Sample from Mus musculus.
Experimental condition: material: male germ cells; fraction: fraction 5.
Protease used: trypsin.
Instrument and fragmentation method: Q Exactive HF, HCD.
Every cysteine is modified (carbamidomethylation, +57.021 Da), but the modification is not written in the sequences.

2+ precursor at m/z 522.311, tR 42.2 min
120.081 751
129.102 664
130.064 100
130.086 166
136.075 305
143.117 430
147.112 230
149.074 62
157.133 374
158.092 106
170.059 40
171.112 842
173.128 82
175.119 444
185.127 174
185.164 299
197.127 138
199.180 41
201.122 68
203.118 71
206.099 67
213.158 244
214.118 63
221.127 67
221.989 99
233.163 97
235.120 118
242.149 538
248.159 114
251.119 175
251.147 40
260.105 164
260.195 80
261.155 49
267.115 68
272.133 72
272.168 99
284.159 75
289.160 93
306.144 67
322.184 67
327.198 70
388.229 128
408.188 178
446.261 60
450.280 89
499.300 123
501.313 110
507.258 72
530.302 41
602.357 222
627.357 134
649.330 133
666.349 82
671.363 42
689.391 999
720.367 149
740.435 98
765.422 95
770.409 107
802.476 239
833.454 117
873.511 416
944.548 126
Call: VAAISTIVNR, probability 99%
Elemental formula: C45H82N14O14 | Theoretical neutral mass: 1042.6135 Da | Matched intensity: 52% | Cleavages seen: 9 of 9 | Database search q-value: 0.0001 | From protein: Calcium-independent phospholipase A2-gamma (Pnpla8, Q8K1N1) | Protein positions: 556-565 | Organism: Mus musculus | Precursor neutral mass: 1042.607 Da | Order taken from the database: none
Interpreted peaks:
- 143.117: a2+
- 157.133: internal AI-CO
- 158.092: y1-NH3+
- 171.112: b2+
- 173.128: internal IS-CO
- 175.119: y1+
- 185.127: internal AI
- 185.164: internal IV-CO
- 201.122: internal IS
- 213.158: internal IV
- 214.118: internal VN
- 242.149: b3+
- 272.133: y2-NH3+
- 289.160: y2+
- 388.229: y3+
- 501.313: y4+
- 602.357: y5+
- 689.391: y6+
- 802.476: y7+
- 873.511: y8+
- 944.548: y9+